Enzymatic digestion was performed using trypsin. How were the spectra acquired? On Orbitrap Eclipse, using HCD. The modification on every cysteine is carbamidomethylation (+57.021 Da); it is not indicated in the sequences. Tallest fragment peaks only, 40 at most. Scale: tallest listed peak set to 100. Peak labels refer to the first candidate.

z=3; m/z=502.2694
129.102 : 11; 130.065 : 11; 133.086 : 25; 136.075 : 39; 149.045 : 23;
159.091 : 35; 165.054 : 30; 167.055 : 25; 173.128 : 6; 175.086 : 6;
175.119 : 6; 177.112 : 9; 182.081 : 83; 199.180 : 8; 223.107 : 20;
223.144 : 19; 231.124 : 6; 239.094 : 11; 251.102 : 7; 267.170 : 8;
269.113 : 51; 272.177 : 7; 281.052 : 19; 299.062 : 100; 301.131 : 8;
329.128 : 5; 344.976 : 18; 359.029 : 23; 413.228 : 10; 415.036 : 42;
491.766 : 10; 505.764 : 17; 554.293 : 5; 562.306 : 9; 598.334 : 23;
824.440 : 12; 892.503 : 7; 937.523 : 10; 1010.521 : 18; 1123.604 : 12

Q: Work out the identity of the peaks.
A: 182.081 is y1 | 269.113 is y2 | 136.075 is imm(Y) | 159.091 is imm(W) | 1010.521 is b8 | 505.764 is b8^2 | 824.440 is b7 | 1123.604 is b9 | 413.228 is b3 | 562.306 is b9^2 | 251.102 is y2-18

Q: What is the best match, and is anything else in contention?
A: KHFPSINWLISY
Chance of being right: 0.99

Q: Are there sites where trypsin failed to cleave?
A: Yes; the enzyme missed 1, after K1.

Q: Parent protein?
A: V-type proton ATPase catalytic subunit A isoform 1 (Vha68-1, P48602), residues 440 to 451 (shared; other genes: 1).

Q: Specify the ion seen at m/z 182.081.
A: At m/z 182.081: y1, corresponding to the last residue (Y), charge 1+.

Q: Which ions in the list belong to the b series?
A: b3, b7, b8 and b9.